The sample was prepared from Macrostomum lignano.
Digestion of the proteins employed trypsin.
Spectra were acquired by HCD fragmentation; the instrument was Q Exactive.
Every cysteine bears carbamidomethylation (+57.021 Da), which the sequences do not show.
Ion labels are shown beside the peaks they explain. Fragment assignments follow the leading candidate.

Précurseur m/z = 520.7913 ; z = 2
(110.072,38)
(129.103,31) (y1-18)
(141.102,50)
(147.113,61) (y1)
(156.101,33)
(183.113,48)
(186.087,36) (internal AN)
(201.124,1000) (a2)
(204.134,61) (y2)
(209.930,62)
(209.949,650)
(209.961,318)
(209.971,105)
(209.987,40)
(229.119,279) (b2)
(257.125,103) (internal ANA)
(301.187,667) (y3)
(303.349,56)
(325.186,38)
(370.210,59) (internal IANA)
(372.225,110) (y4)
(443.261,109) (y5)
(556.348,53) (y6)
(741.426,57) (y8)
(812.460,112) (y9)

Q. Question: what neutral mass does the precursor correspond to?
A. First m/z − 1.00728, then × 2: 1039.568 Da.

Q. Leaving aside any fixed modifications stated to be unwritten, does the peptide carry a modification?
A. No, none to report.

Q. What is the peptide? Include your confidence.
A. DIANAIAAPGK
Confidence: near certain

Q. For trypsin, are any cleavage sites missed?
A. No, none.

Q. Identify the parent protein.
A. Fructose-bisphosphate aldolase (A0A1I8GQU2), residues 18 to 28.

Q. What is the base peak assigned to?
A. At m/z 201.124 the ion is a2, which denotes the first 2 residues (DI), charge 1+, minus CO.

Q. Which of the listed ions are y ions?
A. y1, y2, y3, y4, y5, y6, y8 and y9.